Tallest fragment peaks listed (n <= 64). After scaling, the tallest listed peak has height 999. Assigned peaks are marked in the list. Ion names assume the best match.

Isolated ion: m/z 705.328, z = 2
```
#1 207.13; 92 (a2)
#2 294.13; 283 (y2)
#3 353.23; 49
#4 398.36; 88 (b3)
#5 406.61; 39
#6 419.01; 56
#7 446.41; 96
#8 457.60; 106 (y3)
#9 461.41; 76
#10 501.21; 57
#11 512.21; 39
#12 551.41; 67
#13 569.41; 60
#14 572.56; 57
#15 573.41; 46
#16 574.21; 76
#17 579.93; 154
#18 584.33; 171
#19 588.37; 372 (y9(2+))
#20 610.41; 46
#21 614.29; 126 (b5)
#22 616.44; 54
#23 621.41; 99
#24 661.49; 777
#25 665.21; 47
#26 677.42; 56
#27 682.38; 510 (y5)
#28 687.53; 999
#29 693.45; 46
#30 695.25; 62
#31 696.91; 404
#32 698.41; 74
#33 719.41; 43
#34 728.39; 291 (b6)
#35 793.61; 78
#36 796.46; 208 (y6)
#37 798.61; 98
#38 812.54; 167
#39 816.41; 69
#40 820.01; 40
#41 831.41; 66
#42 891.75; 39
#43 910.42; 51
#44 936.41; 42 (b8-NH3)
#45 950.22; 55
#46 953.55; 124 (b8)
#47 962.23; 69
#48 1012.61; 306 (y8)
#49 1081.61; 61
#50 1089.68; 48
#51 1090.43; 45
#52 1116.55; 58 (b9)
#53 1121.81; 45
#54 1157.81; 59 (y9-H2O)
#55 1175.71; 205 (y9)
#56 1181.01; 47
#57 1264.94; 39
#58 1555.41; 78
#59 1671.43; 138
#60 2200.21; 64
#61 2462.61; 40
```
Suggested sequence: AYYDTNPQYFK [0.99]
Modifications: none
Chemical formula: C67H88N14O20
Monoisotopic mass: 1408.6299 Da
Matched intensity: 36%
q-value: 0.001
From protein: peptidylprolyl isomerase (dnl_37150, A0A975B9M1)
Protein positions: 24-34
Neutral mass: 1408.641 Da
Residues the ladder does not order: A1-Y2, D4-T5, P7-Q8, F10-K11

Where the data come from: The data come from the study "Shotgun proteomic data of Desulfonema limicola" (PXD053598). The material is from Desulfonema limicola str. Jadebusen. The proteins underwent trypsin digestion. The mass spectrometer used for acquisition was Bruker Daltonics amaZon series. The fragment scans are low resolution (about ±0.5 m/z).